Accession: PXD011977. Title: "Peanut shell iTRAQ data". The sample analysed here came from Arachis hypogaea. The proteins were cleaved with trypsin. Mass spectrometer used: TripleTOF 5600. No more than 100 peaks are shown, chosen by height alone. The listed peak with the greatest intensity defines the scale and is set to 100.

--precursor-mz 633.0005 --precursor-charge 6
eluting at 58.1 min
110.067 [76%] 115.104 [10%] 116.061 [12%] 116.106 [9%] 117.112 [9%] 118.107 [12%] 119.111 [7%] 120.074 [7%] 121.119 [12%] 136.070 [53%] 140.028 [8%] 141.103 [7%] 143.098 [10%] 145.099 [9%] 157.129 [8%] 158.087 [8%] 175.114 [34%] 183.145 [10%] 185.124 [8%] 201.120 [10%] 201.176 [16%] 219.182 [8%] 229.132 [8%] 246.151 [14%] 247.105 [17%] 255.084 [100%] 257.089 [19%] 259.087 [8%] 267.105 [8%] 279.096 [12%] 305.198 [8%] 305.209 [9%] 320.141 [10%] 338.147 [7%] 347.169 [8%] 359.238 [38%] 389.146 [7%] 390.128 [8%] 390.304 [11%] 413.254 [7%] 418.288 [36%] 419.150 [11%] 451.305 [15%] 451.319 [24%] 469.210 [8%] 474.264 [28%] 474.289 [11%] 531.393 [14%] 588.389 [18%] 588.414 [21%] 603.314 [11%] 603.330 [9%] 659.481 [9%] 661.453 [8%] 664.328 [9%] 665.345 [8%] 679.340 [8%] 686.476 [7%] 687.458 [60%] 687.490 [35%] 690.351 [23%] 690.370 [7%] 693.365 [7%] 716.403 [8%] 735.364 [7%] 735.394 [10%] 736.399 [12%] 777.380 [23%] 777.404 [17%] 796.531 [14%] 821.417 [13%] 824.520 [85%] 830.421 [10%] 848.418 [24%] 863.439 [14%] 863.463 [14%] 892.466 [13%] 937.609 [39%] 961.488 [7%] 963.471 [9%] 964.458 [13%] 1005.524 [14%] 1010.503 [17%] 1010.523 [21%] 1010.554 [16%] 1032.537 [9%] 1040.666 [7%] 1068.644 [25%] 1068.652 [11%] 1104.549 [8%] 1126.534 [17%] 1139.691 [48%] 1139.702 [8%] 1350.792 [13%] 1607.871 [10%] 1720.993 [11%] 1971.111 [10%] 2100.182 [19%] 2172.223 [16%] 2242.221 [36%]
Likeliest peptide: (+304.21)-ILGVHIMAPNAGELIHEAAIALQYDASSEDIAR (secure, 99%)
Theoretical neutral mass: 3791.9823 Da; Error: -6.0 ppm; Intensity explained: 38%; Backbone bonds with an ion: 19 of 32; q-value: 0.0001
Fragment ions: 115.104 = reporter ion, 116.106 = reporter ion, 117.112 = reporter ion, 118.107 = reporter ion, 119.111 = reporter ion, 121.119 = reporter ion, 229.132 = y2-NH3, 246.151 = y2, 338.147 = int(HEA), 359.238 = y3, 390.304 = a1, 418.288 = b1, 474.264 = y4, 603.314 = y5, 687.458 = b4, 690.351 = y6, 777.380 = y7, 796.531 = a5, 824.520 = b5, 848.418 = y8, 937.609 = b6, 1068.652 = b7, 1139.691 = b8, 1350.792 = b10, 1607.871 = b13, 1720.993 = b14, 1971.111 = b16, 2100.182 = b17, 2242.221 = b19